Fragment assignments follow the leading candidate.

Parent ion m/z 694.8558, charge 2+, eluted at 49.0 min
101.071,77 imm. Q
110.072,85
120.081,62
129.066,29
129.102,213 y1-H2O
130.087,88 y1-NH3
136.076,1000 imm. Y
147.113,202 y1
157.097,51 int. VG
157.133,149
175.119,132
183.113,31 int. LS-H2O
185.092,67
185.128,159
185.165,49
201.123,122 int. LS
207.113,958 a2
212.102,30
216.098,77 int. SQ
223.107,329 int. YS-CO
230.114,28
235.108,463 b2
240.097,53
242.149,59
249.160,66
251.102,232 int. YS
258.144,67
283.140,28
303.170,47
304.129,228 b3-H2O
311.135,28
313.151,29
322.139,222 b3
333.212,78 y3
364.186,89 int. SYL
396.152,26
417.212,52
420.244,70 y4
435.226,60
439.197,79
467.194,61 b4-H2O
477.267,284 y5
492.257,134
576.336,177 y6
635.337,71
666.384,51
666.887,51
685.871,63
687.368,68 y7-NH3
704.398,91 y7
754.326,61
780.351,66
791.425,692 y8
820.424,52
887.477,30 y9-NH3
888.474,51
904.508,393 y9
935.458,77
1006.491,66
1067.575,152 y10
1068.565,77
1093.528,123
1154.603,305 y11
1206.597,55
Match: AYSYLSQVGSSVK
Confidence: high
Calculated mass: 1387.6983 Da
Error: -0.9 ppm
Backbone bonds with an ion: 10 of 12
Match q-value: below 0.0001
Order taken from the database: A1-Y2, S11-V12

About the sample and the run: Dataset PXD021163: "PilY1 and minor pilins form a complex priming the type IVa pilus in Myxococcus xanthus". Sampled organism(s): Myxococcus xanthus DK 1622. Sample details: strain: DK1622 derivative. The enzyme used for digestion was trypsin. The instrument in this experiment was Q Exactive.